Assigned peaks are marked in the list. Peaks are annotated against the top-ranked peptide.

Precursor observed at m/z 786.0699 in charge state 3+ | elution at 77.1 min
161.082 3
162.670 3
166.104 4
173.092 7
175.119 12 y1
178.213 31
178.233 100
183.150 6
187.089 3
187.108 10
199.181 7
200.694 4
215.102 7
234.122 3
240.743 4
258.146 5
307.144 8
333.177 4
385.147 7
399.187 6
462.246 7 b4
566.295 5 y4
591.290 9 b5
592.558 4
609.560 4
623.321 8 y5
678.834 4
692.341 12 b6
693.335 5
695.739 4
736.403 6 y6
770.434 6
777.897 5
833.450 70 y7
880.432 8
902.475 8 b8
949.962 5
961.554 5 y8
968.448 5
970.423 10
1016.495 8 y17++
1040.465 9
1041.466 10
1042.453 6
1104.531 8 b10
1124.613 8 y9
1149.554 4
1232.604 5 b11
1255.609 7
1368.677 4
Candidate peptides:
- (cam)-GPLHETPISDQYKPLGYLDR 0.55
- GPLH(cam)ETPISDQYKPLGYLDR 0.15
The fragments leave the site open.
Observed mass: 2355.188 Da

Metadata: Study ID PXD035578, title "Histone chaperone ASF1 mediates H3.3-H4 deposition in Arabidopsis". The analysed material came from Arabidopsis thaliana. The study asks whether the Arabidopsis histone chaperone ASF1 works with the HIRA (H3.3) or CAF-1 (H3.1) deposition pathway. Immunoprecipitation-mass spectrometry of tagged ASF1A and ASF1B from inflorescences identified interacting proteins, alongside genetic, chromatin and transcriptomic analyses of asf1 mutants. Recorded for this sample: strain: Col-0; method: IP-MS, 140 min gradient, Orbitrap. Protein cleavage by trypsin. Note that fragmentation was by HCD.